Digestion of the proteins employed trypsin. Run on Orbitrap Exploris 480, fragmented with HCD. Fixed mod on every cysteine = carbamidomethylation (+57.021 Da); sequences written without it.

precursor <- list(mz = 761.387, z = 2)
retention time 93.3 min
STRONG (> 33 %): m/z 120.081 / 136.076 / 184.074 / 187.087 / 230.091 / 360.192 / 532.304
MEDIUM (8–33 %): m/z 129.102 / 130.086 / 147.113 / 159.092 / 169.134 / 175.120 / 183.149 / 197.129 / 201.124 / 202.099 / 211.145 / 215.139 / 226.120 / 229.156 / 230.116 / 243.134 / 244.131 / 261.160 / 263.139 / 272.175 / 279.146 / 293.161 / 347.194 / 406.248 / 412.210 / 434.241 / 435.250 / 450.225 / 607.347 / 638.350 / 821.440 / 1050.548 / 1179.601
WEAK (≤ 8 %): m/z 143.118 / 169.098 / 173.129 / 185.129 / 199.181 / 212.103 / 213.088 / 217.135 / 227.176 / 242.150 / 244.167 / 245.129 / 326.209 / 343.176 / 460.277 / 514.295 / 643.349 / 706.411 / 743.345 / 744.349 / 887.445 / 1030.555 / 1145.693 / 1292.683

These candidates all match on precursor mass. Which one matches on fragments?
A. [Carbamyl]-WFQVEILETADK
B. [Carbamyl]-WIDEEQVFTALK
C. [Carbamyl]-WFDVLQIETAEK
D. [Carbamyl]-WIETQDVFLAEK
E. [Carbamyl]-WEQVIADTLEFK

Chosen: D ([Carbamyl]-WIETQDVFLAEK). In terms of matched b and y ions, the counts are 3 for A, 5 for B, 4 for C, 11 for D and 4 for E.

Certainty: 0.90
What each peak is: 120.081 -> imm(F); 129.102 -> y(1)-H2O+; 130.086 -> y(1)-NH3+; 147.113 -> y(1)+; 159.092 -> imm(W); 202.099 -> a(1)+; 230.091 -> b(1)+; 343.176 -> b(2)+; 347.194 -> y(3)+; 460.277 -> y(4)+; 607.347 -> y(5)+; 706.411 -> y(6)+; 821.440 -> y(7)+; 1050.548 -> y(9)+; 1179.601 -> y(10)+; 1292.683 -> y(11)+